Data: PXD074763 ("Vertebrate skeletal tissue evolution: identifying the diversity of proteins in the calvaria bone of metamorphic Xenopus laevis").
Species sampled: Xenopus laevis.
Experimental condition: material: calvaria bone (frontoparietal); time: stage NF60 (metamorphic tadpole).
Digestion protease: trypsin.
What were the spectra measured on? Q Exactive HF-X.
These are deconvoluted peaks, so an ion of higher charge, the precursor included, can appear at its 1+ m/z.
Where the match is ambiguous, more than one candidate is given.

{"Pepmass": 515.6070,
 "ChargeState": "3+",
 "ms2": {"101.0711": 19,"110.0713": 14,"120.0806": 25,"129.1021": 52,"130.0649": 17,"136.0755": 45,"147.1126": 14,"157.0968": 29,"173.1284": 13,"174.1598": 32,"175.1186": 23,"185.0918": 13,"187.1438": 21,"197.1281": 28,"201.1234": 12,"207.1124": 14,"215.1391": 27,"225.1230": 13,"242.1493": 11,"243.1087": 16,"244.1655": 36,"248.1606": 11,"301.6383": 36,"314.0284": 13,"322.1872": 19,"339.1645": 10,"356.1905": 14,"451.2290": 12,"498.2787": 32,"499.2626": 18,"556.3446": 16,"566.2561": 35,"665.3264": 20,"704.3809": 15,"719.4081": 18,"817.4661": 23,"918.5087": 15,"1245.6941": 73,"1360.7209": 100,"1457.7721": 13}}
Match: SPDLRPTLVDEFR - firm, 99%
Mods: none
Calculated monoisotopic mass: 1543.7995 Da
Precursor mass error: -0.2 ppm
Explained intensity: 37%
Cleavages seen: 8 of 12
Neutral mass: 1543.799 Da
Peaks accounted for:
  175.12 y1 +R
  322.19 y2 +F
  451.23 y3 +E
  566.26 y4 +D
  665.33 y5 +V
  1245.69 y10
  1360.72 y11 +D
  1457.77 y12 +P
  185.09 b2 +SP
  157.10 a2
  120.08 Imm-F